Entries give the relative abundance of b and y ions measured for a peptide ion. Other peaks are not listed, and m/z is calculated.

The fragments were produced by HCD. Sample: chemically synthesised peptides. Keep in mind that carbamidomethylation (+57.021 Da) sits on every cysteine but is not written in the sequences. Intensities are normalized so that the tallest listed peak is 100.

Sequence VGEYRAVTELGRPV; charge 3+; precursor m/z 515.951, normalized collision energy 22
```
mz=118.09; y=1; label=y1
mz=157.10; y=16; label=b2
mz=215.14; y=9; label=y2
mz=271.18; y=11; label=y5^2+
mz=286.14; y=6; label=b3
mz=303.16; y=1; label=b5^2+
mz=335.70; y=4; label=y6^2+
mz=338.67; y=4; label=b6^2+
mz=371.24; y=2; label=y3
mz=386.22; y=20; label=y7^2+
mz=388.21; y=19; label=b7^2+
mz=428.26; y=70; label=y4
mz=435.76; y=1; label=y8^2+
mz=438.73; y=15; label=b8^2+
mz=449.20; y=1; label=b4
mz=503.25; y=32; label=b9^2+
mz=541.35; y=38; label=y5
mz=549.32; y=4; label=y10^2+
mz=559.80; y=16; label=b10^2+
mz=588.31; y=1; label=b11^2+
mz=605.30; y=1; label=b5
mz=630.86; y=21; label=y11^2+
mz=666.36; y=3; label=b12^2+
mz=670.39; y=17; label=y6
mz=676.34; y=7; label=b6
mz=695.38; y=36; label=y12^2+
mz=714.88; y=6; label=b13^2+
mz=723.89; y=100; label=y13^2+
mz=771.44; y=20; label=y7
mz=775.41; y=16; label=b7
mz=870.50; y=1; label=y8
mz=876.46; y=4; label=b8
mz=941.54; y=1; label=y9
mz=1005.50; y=12; label=b9
```

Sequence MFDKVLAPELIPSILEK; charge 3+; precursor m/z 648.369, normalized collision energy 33
```
mz=147.11; y=7; label=y1
mz=276.16; y=5; label=y2
mz=279.12; y=3; label=b2
mz=343.71; y=19; label=y6^2+
mz=389.24; y=12; label=y3
mz=394.14; y=3; label=b3
mz=400.25; y=1; label=y7^2+
mz=451.74; y=3; label=b8^2+
mz=516.27; y=4; label=b9^2+
mz=522.24; y=2; label=b4
mz=569.84; y=4; label=y10^2+
mz=572.81; y=1; label=b10^2+
mz=589.36; y=8; label=y5
mz=621.31; y=7; label=b5
mz=686.41; y=100; label=y6
mz=734.39; y=9; label=b6
mz=799.49; y=12; label=y7
mz=805.43; y=25; label=b7
mz=912.58; y=8; label=y8
mz=1031.52; y=22; label=b9
mz=1041.62; y=3; label=y9
mz=1138.67; y=4; label=y10
mz=1144.61; y=14; label=b10
mz=1209.71; y=1; label=y11
mz=1257.69; y=1; label=b11
mz=1322.79; y=1; label=y12
```

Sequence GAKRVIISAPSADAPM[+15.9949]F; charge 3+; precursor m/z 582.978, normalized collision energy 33
```
mz=129.07; y=1; label=b2
mz=166.09; y=33; label=y1
mz=313.12; y=28; label=y2
mz=313.21; y=5; label=b6^2+
mz=369.75; y=4; label=b7^2+
mz=410.17; y=100; label=y3
mz=413.26; y=6; label=b4
mz=413.27; y=6; label=b8^2+
mz=448.79; y=18; label=b9^2+
mz=481.21; y=5; label=y4
mz=497.31; y=11; label=b10^2+
mz=512.33; y=4; label=b5
mz=540.83; y=14; label=b11^2+
mz=576.35; y=12; label=b12^2+
mz=625.41; y=14; label=b6
mz=633.86; y=100; label=b13^2+
mz=669.38; y=55; label=b14^2+
mz=717.91; y=3; label=b15^2+
mz=738.50; y=21; label=b7
mz=791.42; y=2; label=b16^2+
mz=825.53; y=9; label=b8
mz=851.36; y=4; label=y8
mz=896.57; y=67; label=b9
mz=1080.65; y=1; label=b11
mz=1151.69; y=1; label=b12
mz=1266.72; y=5; label=b13
mz=1337.75; y=5; label=b14
```

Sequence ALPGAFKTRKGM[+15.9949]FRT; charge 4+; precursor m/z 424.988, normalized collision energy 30
```
mz=120.07; y=3; label=y1
mz=185.13; y=13; label=b2
mz=276.17; y=1; label=y2
mz=380.88; y=1; label=y9^3+
mz=423.24; y=1; label=y3
mz=425.57; y=1; label=b12^3+
mz=429.90; y=3; label=y10^3+
mz=453.58; y=5; label=y11^3+
mz=456.25; y=1; label=y7^2+
mz=472.59; y=33; label=y12^3+
mz=474.60; y=1; label=b13^3+
mz=504.94; y=100; label=y13^3+
mz=506.77; y=7; label=y8^2+
mz=570.82; y=9; label=y9^2+
mz=627.29; y=1; label=y5
mz=644.35; y=11; label=y10^2+
mz=679.87; y=9; label=y11^2+
mz=708.38; y=30; label=y12^2+
mz=755.39; y=1; label=y6
mz=756.91; y=1; label=y13^2+
```

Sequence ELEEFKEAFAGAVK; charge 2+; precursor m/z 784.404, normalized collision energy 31
```
mz=147.11; y=100; label=y1
mz=243.13; y=44; label=b2
mz=246.18; y=29; label=y2
mz=317.22; y=19; label=y3
mz=372.18; y=37; label=b3
mz=374.24; y=41; label=y4
mz=445.28; y=23; label=y5
mz=534.30; y=16; label=y10^2+
mz=592.35; y=25; label=y6
mz=792.43; y=71; label=y8
mz=920.52; y=57; label=y9
mz=976.46; y=19; label=b8
mz=1067.59; y=39; label=y10
mz=1196.63; y=25; label=y11
mz=1325.67; y=26; label=y12
```

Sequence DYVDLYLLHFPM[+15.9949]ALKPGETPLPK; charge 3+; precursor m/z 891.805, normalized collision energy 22
```
mz=147.11; y=5; label=y1
mz=244.17; y=63; label=y2
mz=279.10; y=40; label=b2
mz=378.17; y=20; label=b3
mz=419.74; y=4; label=y8^2+
mz=454.30; y=7; label=y4
mz=483.78; y=9; label=y9^2+
mz=493.19; y=24; label=b4
mz=555.35; y=16; label=y5
mz=606.28; y=27; label=b5
mz=697.89; y=29; label=y13^2+
mz=762.37; y=11; label=b12^2+
mz=769.34; y=25; label=b6
mz=771.42; y=37; label=y14^2+
mz=797.88; y=27; label=b13^2+
mz=838.47; y=100; label=y8
mz=839.95; y=76; label=y15^2+
mz=854.43; y=18; label=b14^2+
mz=882.42; y=25; label=b7
mz=896.49; y=55; label=y16^2+
mz=953.04; y=42; label=y17^2+
mz=966.56; y=9; label=y9
mz=995.51; y=13; label=b8
mz=995.51; y=13; label=b17^2+
mz=1034.57; y=41; label=y18^2+
mz=1060.03; y=5; label=b18^2+
mz=1091.11; y=14; label=y19^2+
mz=1132.57; y=15; label=b9
mz=1148.62; y=25; label=y20^2+
mz=1198.16; y=13; label=y21^2+
mz=1215.62; y=26; label=b21^2+
mz=1279.64; y=8; label=b10
mz=1707.85; y=10; label=b14
```

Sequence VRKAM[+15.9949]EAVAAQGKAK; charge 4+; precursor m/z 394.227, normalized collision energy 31
```
mz=147.11; y=15; label=y1
mz=202.14; y=8; label=y4^2+
mz=218.15; y=45; label=y2
mz=256.18; y=4; label=b2
mz=266.17; y=7; label=y5^2+
mz=337.20; y=10; label=y7^2+
mz=346.24; y=9; label=y3
mz=366.20; y=11; label=b6^2+
mz=386.74; y=5; label=y8^2+
mz=401.72; y=89; label=b7^2+
mz=403.27; y=91; label=y4
mz=451.25; y=100; label=b8^2+
mz=486.77; y=55; label=b9^2+
mz=486.78; y=55; label=y10^2+
mz=522.29; y=11; label=b10^2+
mz=531.32; y=33; label=y5
mz=602.36; y=28; label=y6
mz=673.40; y=18; label=y7
mz=802.42; y=18; label=b7
mz=901.49; y=4; label=b8
```

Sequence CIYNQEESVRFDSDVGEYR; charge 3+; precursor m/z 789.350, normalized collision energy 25
```
mz=274.12; y=24; label=b2
mz=338.18; y=4; label=y2
mz=437.19; y=6; label=b3
mz=524.25; y=1; label=y4
mz=551.23; y=1; label=b4
mz=622.29; y=5; label=y10^2+
mz=623.31; y=9; label=y5
mz=640.29; y=1; label=b10^2+
mz=671.82; y=3; label=y11^2+
mz=679.29; y=2; label=b5
mz=715.34; y=9; label=y12^2+
mz=771.34; y=6; label=b12^2+
mz=779.86; y=13; label=y13^2+
mz=825.37; y=3; label=y7
mz=844.38; y=12; label=y14^2+
mz=908.41; y=14; label=y15^2+
mz=965.43; y=36; label=y16^2+
mz=1046.96; y=100; label=y17^2+
```